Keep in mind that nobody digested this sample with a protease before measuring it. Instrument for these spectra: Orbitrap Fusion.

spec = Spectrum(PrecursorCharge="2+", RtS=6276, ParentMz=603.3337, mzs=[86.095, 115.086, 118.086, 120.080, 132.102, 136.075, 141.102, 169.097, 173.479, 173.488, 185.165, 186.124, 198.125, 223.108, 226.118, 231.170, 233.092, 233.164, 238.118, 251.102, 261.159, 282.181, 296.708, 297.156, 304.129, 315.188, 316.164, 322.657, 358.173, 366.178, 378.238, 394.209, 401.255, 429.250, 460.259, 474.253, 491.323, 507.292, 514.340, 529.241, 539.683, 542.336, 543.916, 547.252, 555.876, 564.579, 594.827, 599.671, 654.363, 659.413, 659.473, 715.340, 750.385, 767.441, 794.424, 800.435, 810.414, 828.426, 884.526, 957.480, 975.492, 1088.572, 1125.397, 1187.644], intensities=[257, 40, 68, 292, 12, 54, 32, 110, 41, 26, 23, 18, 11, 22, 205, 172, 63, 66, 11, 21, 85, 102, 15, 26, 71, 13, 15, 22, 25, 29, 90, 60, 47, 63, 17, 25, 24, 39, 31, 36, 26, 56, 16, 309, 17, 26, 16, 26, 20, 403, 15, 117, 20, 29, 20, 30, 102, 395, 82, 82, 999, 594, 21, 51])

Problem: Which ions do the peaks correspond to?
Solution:
118.086 y1
231.170 y2
378.238 y3
491.323 y4
659.413 y6
884.526 y8
251.102 b2
547.252 b5
715.340 b7
828.426 b8
975.492 b9
1088.572 b10
233.092 b2-H2O
304.129 b3-H2O
529.241 b5-H2O
810.414 b8-H2O
957.480 b9-H2O
223.108 a2
800.435 a8
141.102 AP-CO internal
169.097 AP internal
198.125 PQ-CO internal
226.118 PQ internal
233.164 LF-CO internal
261.159 LF internal
282.181 PAL internal
297.156 APQ internal
394.209 APQP internal
429.250 PALF internal
507.292 PQPAL internal
542.336 PALFL internal
654.363 PQPALF internal
86.095 Imm-L/I
120.080 Imm-F
136.075 Imm-Y

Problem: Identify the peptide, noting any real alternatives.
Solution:
1. YSAPQPALFLV | 0.99

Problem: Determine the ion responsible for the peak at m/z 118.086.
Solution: That's y1 at m/z 118.086, in other words the last residue (V), charge 1+.

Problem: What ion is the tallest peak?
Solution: The peak at m/z 975.492 is assigned to b9, which represents the first 9 residues (YSAPQPALF), charge 1+.

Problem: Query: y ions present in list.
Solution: y1, y2, y3, y4, y6 and y8.